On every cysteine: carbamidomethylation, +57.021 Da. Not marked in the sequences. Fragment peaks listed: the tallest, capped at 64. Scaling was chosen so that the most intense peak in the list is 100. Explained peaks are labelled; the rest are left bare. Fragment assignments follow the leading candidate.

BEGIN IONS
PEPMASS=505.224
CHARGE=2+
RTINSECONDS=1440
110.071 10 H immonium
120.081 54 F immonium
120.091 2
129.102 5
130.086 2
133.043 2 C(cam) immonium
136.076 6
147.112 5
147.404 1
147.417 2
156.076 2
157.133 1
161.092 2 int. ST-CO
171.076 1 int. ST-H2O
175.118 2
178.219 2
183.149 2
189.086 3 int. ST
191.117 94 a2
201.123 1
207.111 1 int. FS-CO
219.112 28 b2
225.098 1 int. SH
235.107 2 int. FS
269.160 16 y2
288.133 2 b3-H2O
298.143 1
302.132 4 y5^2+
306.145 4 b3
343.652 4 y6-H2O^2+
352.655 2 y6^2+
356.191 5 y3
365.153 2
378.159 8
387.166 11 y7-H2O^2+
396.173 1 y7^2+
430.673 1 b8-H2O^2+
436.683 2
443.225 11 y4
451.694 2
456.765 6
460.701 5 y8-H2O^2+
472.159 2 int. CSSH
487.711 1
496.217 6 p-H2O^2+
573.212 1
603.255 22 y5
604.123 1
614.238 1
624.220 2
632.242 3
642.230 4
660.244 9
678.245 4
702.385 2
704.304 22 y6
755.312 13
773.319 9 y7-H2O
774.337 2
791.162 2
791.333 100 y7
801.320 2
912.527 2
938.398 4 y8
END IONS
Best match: AFSTCSSHI
Probability correct: 0.70
Next best: AFSTCSSHL, 0.30
Precursor neutral mass: 1008.433 Da

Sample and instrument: Conditions of this sample: run type: standard; material: synthetic tryptic peptide pool. Instrument used: Orbitrap Fusion ETD. Fragmentation used: HCD. Source: synthetic peptides.